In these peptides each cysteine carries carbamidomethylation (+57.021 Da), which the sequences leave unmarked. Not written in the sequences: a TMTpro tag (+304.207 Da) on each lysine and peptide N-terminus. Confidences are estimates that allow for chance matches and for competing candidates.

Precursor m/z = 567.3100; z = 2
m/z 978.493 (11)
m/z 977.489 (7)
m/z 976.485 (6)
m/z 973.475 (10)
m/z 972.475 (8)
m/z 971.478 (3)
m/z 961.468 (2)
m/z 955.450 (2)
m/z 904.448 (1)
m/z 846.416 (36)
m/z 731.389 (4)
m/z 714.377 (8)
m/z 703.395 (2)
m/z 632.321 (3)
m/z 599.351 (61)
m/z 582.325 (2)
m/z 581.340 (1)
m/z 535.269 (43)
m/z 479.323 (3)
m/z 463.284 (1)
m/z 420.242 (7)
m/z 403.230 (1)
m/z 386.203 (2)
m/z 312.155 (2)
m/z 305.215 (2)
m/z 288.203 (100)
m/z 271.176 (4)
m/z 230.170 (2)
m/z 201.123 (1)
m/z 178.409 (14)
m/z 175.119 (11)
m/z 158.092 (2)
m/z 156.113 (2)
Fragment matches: {"y1": 175.119, "y2": 288.203, "y3": 403.230, "y5": 599.351, "y6": 714.377, "b1": 420.242, "b2": 535.269, "b3": 632.321, "b4": 731.389, "b5": 846.416, "y1-NH3": 158.092, "y2-NH3": 271.176, "y3-NH3": 386.203, "y5-H2O": 581.340, "y5-NH3": 582.325, "a4": 703.395, "int(DPV)": 312.155, "cleaved tag": 305.215}
Top candidate: DDPVDLR, probability 99%
PTMs: only the fixed ones
Molecular formula: C42[13C]7H81N11[15N]2O17
Monoisotopic mass: 1132.6049 Da
Precursor error: +0.5 ppm
Matched intensity: 80%
Backbone bonds with an ion: 6 of 6
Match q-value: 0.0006
Order taken from the database: none

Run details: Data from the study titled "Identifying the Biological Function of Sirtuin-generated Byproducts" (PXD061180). The sample was taken from Homo sapiens. The sample: strain: HCT116; material: cell lysate; extract: soluble fraction after 48-58 °C heat gradient; multiplexed treatments: water control, O-acetyl-ADP-ribose, ADP-ribose, nicotinamide, NAD, AMP (1 mM each). Cleaved with trypsin. Instrument: Orbitrap Fusion Lumos, HCD.